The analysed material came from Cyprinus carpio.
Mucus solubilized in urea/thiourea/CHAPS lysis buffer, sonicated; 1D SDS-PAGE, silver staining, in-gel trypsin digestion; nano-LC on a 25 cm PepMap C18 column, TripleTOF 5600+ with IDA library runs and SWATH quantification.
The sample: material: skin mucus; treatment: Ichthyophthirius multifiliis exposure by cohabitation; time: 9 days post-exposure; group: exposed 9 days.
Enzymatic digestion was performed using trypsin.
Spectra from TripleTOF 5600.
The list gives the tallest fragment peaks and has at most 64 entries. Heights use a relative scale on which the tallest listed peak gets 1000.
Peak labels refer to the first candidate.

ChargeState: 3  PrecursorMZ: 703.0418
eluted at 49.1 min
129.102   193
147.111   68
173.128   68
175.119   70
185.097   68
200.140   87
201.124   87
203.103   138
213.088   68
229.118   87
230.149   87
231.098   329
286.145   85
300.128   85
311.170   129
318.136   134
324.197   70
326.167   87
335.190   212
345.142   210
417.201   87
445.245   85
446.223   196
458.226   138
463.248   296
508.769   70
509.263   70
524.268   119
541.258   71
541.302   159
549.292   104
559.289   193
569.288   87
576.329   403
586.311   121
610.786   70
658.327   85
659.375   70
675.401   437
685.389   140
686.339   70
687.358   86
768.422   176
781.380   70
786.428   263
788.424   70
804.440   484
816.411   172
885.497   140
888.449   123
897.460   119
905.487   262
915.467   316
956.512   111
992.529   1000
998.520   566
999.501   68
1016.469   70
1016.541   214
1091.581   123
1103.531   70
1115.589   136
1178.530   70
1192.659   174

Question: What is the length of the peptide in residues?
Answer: Number of residues: 19.

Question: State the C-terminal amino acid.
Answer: It is lysine (K).

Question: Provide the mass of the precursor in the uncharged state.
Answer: Taking the proton mass 1.00728 off the m/z and then multiplying by 3 gives 2106.104 Da.

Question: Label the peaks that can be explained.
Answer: 147.111 (y1) | 335.190 (y3) | 463.248 (y4) | 576.329 (y5) | 675.401 (y6) | 804.440 (y7) | 905.487 (y8) | 992.529 (y9) | 1091.581 (y10) | 1192.659 (y11) | 231.098 (b2) | 345.142 (b3) | 458.226 (b4) | 687.358 (b6) | 816.411 (b7) | 915.467 (b8) | 1016.541 (b9) | 508.769 (b9++) | 1115.589 (b10) | 129.102 (y1-H2O) | 230.149 (y2-H2O) | 445.245 (y4-H2O) | 446.223 (y4-NH3) | 786.428 (y7-H2O) | 888.449 (y8-NH3) | 213.088 (b2-H2O) | 541.258 (b5-H2O) | 897.460 (b8-H2O) | 998.520 (b9-H2O) | 999.501 (b9-NH3) | 549.292 (b10-H2O++) | 203.103 (a2) | 173.128 (int(VT-CO)) | 201.124 (int(VT)) | 229.118 (int(EV))

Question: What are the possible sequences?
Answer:
1) TENLTKEVTVSTEVLQSTK: very strong, 99%